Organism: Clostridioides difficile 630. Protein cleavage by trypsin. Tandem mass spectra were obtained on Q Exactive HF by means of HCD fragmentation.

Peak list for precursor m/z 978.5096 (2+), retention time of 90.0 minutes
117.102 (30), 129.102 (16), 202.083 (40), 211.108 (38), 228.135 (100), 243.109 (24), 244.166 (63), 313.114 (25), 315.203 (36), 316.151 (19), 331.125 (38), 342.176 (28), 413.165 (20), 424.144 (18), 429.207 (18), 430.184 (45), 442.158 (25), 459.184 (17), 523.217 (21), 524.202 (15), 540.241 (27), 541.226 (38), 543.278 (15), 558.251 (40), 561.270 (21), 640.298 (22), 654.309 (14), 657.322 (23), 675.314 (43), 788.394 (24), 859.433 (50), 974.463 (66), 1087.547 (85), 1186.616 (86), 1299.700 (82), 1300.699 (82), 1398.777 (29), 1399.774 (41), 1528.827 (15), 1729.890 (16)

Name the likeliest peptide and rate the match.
{"VQNSEVIVLDALNMDAPK": "99%"}

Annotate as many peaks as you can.
129.102 y1-H2O, 202.083 int NS, 211.108 b2-NH3, 228.135 b2, 243.109 int QN, 244.166 y2, 313.114 int NSE-H2O, 315.203 y3, 316.151 int SEV, 331.125 int NSE, 342.176 b3, 429.207 b4, 459.184 int QNSE, 540.241 b5-H2O, 541.226 b5-NH3, 558.251 b5, 561.270 y5, 640.298 b6-NH3, 657.322 b6, 675.314 y6, 788.394 y7, 859.433 y8, 974.463 y9, 1087.547 y10, 1186.616 y11, 1299.700 y12, 1300.699 y12 13C, 1398.777 y13, 1399.774 y13 13C

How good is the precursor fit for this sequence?
The computed m/z is 978.5090; the error is therefore +0.6 ppm.

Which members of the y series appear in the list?
y2, y3, y5, y6, y7, y8, y9, y10, y11, y12 and y13.

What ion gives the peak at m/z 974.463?
The ion observed at m/z 974.463 is y9. It represents the last 9 residues (DALNMDAPK), charge 1+.

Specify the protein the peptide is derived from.
Large ribosomal subunit protein uL4 (rplD, Q18CF9), residues 118 to 135.